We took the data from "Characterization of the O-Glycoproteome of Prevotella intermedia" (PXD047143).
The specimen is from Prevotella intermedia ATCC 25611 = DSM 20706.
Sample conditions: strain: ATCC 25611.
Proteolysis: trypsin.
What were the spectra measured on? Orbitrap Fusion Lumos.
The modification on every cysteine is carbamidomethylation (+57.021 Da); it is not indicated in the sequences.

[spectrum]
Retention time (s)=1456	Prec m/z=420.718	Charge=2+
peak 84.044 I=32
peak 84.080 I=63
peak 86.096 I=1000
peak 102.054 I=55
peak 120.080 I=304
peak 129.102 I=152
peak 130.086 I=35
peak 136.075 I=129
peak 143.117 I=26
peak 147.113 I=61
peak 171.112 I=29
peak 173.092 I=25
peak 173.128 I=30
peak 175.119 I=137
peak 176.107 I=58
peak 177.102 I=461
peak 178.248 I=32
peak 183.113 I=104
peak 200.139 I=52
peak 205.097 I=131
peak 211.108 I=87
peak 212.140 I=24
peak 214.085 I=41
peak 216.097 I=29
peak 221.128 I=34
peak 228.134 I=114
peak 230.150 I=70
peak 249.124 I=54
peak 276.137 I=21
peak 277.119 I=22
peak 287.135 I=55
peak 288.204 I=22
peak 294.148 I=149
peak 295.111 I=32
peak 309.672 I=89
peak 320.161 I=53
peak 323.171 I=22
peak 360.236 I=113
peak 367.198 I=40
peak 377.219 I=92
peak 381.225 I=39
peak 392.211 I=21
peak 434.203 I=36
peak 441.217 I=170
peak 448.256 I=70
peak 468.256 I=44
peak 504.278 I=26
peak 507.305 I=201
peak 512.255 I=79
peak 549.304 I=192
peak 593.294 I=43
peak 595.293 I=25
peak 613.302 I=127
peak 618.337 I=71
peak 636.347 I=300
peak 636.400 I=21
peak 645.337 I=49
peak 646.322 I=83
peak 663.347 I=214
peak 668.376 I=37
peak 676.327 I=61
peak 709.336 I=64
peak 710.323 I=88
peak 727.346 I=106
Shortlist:
  INTAFM[Oxidation]K (confident, 99%)
PTMs: oxidation on M6
Chemical formula: C37H61N9O11S
Calculated monoisotopic mass: 839.4211 Da
Share of listed intensity explained: 56%
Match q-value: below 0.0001
Neutral mass: 839.421 Da
Residues whose order the peaks leave open: none
Annotation: 84.080: immonium K-17; 86.096: immonium L/I; 120.080: immonium F; 129.102: y1-18; 130.086: y1-17; 147.113: y1; 200.139: a2; 211.108: b2-17; 228.134: b2; 230.150: y2-64; 276.137: y2-18; 277.119: y2-17; 287.135: internal NTA; 294.148: y2; 320.161: internal TAF; 377.219: y3-64; 434.203: internal NTAF; 441.217: y3; 448.256: y4-64; 512.255: y4; 549.304: y5-64; 595.293: y5-18; 613.302: y5; 663.347: y6-64; 709.336: y6-18; 710.323: y6-17; 727.346: y6